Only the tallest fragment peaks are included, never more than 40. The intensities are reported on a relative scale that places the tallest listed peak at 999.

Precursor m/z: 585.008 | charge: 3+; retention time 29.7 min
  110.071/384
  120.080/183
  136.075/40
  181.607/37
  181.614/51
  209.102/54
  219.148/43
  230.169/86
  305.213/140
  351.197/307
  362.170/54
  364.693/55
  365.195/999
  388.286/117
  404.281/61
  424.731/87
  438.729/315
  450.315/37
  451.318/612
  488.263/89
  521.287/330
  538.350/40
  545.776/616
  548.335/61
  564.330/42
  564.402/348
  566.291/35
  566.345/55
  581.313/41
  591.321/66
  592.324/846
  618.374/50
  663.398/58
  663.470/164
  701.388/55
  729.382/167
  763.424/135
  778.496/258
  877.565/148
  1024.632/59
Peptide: (tmtpro)-TDAHFVDVIK(tmtpro) [99%]
Formula: C68[13C]14H131N15[15N]4O22
Calculated mass: 1752.0067 Da
Explained intensity: 80%
Cleavages seen: 8 of 9
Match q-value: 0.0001
From protein: Adenylate cyclase type 9 (ADCY9, O60503)
Measured neutral mass: 1752.002 Da
Residues the ladder does not order: T1-D2
Peak assignments:
  110.071 immonium H
  120.080 immonium F
  209.102 int AH
  305.213 intact tag
  362.170 int FVD
  365.195 b4^2
  438.729 b5^2
  451.318 y1
  488.263 b6^2
  521.287 b2
  545.776 b7^2
  564.330 a3
  564.402 y2
  592.324 b3
  663.470 y3
  701.388 a4
  729.382 b4
  778.496 y4
  877.565 y5
  1024.632 y6

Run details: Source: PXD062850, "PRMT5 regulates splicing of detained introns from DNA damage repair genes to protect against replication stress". The sample was sourced from Homo sapiens. Experimental condition: material: Merkel cell carcinoma cells. The digest was prepared with trypsin. Instrument = Orbitrap Eclipse; fragmentation = HCD.